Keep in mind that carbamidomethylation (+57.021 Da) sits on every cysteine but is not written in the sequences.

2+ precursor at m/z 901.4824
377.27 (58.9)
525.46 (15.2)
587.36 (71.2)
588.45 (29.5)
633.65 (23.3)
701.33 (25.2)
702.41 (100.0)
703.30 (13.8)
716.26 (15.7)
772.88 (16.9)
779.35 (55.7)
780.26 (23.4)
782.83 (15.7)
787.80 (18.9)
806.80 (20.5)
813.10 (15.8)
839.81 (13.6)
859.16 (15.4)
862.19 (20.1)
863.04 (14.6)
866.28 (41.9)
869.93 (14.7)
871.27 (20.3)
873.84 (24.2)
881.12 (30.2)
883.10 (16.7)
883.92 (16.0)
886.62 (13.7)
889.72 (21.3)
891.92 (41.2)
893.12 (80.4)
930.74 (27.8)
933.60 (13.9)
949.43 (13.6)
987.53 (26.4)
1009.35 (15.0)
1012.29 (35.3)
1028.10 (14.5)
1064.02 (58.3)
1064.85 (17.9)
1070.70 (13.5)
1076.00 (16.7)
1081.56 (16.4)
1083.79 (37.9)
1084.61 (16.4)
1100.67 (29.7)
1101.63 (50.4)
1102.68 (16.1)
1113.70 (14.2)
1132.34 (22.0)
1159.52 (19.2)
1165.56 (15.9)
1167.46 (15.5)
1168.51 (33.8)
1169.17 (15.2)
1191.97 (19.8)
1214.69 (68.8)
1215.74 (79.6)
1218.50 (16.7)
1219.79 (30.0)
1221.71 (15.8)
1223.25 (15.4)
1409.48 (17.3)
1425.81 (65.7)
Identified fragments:
377.27	y3 +TEK
587.36	y5 +PL
702.41	y6 +D
1101.63	y10
1214.69	y11 +L
588.45	b5
1100.67	b10
1215.74	b11 +D
1425.81	b13 +PL
987.53	y9 or b9
703.30	y6+i
1102.68	y10+i
Best candidate: LVEFVLNDGIDPLTEK
Chance of being right: 0.90
Share of listed intensity explained: 34%; Backbone bonds with an ion: 5 of 15; Protein's organism: Eubacterium limosum; Measured neutral mass: 1800.950 Da; Order taken from the database: L1-V5, N7-I10, P12-L13, T14-K16

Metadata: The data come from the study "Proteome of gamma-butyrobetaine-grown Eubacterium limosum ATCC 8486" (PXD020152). The sample was prepared from Eubacterium limosum. Proteolysis was carried out with trypsin. Tandem mass spectra were obtained on Orbitrap Fusion. The fragment scans are low resolution (about ±0.5 m/z).